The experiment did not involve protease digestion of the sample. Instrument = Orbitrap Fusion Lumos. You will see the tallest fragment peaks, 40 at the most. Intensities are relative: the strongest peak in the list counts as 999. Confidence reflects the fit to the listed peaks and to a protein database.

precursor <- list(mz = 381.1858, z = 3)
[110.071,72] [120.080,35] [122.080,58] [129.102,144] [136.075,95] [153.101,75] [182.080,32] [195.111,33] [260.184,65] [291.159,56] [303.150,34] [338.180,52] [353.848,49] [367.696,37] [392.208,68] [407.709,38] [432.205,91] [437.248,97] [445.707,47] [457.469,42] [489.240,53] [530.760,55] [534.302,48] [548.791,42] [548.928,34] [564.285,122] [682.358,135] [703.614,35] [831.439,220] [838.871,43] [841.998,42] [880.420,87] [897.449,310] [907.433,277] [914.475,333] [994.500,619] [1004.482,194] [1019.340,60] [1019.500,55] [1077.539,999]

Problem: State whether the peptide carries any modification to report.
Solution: Yes. Reportable: oxidation on M1.

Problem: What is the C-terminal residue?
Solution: Tyrosine, Y.

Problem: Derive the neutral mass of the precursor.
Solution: It comes to 1140.536 Da, via (m/z − 1.00728) × 3.

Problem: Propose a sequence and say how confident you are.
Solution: {"M[+15.9949]PNTTSRRY": "almost certain"}

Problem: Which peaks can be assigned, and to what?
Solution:
  136.075 Y immonium
  182.080 y1
  291.159 y4 2+
  338.180 y2
  392.208 y6 2+
  489.240 y8-NH3 2+
  564.285 y4-NH3
  682.358 y5
  880.420 y7-NH3
  897.449 y7
  994.500 y8

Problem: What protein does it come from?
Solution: Trafficking kinesin-binding protein 1 (TRAK1, Q9UPV9, Homo sapiens), residues 355 to 363.